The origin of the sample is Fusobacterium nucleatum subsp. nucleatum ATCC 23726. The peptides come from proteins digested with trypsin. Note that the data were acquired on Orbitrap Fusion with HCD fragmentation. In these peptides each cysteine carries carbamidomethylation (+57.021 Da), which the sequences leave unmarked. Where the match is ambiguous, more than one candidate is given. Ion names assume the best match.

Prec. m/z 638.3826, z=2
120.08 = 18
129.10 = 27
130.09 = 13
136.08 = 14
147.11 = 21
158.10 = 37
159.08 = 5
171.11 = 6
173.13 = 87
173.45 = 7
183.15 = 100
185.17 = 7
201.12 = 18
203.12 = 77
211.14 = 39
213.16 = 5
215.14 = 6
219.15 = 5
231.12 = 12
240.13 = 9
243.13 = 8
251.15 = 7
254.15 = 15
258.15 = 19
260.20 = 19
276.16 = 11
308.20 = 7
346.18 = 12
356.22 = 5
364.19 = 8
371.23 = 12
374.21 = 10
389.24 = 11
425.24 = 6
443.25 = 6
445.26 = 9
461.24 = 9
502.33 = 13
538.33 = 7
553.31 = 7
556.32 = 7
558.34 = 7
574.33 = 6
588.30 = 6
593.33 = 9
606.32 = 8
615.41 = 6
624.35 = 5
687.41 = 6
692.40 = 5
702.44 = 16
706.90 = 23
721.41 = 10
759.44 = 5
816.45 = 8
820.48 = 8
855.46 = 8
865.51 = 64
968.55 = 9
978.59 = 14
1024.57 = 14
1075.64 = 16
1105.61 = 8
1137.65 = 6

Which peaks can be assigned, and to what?
147.11 y1; 260.20 y2; 389.24 y3; 502.33 y4; 615.41 y5; 702.44 y6; 865.51 y7; 978.59 y8; 1075.64 y9; 538.33 y9(2+); 201.12 b2; 574.33 b5; 129.10 y1-H2O; 130.09 y1-NH3; 371.23 y3-H2O; 556.32 b5-H2O; 173.13 a2; 346.18 internal IYS-H2O; 356.22 internal LLE; 364.19 internal IYS; 374.21 internal PIY; 443.25 internal SLLE; 461.24 internal PIYS; 687.41 internal PIYSLL; 136.08 Y immonium

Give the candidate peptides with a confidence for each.
1) TVPIYSLLELK | firm

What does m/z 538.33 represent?
The peak at m/z 538.33 is y9(2+): the last 9 residues (PIYSLLELK), charge 2+.